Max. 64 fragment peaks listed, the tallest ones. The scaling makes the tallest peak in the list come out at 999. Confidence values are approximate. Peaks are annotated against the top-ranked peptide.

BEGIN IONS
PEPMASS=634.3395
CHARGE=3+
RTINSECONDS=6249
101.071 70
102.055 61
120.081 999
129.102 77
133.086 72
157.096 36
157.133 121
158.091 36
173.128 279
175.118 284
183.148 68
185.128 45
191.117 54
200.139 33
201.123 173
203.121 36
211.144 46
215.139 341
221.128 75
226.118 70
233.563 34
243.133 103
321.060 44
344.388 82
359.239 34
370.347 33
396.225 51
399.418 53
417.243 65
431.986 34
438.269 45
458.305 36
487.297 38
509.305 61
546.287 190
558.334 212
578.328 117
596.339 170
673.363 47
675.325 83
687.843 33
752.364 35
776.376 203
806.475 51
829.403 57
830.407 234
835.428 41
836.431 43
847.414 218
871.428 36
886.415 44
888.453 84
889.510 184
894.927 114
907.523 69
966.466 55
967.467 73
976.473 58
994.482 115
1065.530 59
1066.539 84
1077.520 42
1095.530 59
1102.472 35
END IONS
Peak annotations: 175.118 is y1+; 417.243 is y3+; 546.287 is y4+; 675.325 is y5+; 776.376 is y6+; 847.414 is y7+; 994.482 is y8+; 1095.530 is y9+; 211.144 is b2+; 438.269 is b4+; 509.305 is b5+; 596.339 is b6+; 806.475 is b8+; 907.523 is b9+; 158.091 is y1-NH3+; 829.403 is y7-H2O+; 976.473 is y8-H2O+; 1077.520 is y9-H2O+; 687.843 is y12-H2O++; 578.328 is b6-H2O+; 889.510 is b9-H2O+; 183.148 is a2+; 215.139 is int. LT; 226.118 is int. PQ; 243.133 is int. EI; 396.225 is int. PQVA; 101.071 is immonium Q; 102.055 is immonium E; 120.081 is immonium F
Leading candidate: LPQVASPLTFATEEEIR
Estimated confidence: 99%
Not ruled out: nothing close
Mass error: +1.3 ppm; Share of listed intensity explained: 60%; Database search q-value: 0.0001; Source protein: Proline--tRNA ligase (proS, Q8X8W2)

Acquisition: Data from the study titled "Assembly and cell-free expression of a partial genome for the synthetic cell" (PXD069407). The sample: material: cell-free expression reaction (PURE system); time: 16 h at 37 °C; extract: tryptic digest. Proteolysis: trypsin. Note that the instrument was Q Exactive.